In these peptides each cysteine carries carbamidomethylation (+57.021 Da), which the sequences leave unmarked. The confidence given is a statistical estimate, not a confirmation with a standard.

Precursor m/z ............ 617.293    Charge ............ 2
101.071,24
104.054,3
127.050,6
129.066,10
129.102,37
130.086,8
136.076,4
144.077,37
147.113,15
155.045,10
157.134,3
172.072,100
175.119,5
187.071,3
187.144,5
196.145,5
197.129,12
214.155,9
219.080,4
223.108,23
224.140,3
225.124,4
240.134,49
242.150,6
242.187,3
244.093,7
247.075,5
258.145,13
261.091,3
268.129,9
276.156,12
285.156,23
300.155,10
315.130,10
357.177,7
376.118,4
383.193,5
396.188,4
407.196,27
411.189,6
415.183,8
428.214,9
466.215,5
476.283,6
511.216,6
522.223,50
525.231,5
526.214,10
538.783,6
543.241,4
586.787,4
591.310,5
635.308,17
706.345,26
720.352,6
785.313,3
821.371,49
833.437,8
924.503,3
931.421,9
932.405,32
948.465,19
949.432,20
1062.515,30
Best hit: (+43.01)-QIQDAIDMEK
ID confidence: leaning
Alternative assignments: -
Precursor neutral mass: 1232.571 Da
Fragment matches: 101.07: Q immonium; 104.05: M immonium; 129.10: y1-H2O; 130.09: y1-NH3; 144.08: a1; 147.11: y1; 172.07: b1; 187.07: int DA; 214.16: int IQ-CO; 219.08: int DM-CO; 242.15: int IQ; 244.09: int QD; 247.08: int DM; 258.15: y2-H2O; 261.09: int ME; 268.13: b2-NH3; 276.16: y2; 285.16: b2; 300.16: int DAI; 315.13: int QDA; 357.18: int IQD; 376.12: int DME; 396.19: b3-NH3; 407.20: y3; 411.19: y7++; 415.18: int DAID; 428.21: int IQDA; 466.22: y8-H2O++; 511.22: b4-NH3; 522.22: y4; 635.31: y5; 706.35: y6; 821.37: y7; 931.42: y8-H2O; 932.41: y8-NH3; 949.43: y8; 1062.52: y9

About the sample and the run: Sample source (organism): Mus musculus. Experimental condition: strain: NIH3T3; material: cell lysate; extract: biotinylated 20(S)-hydroxycholesterol probe pulldown. The protease here was trypsin. Peptides were fragmented with HCD.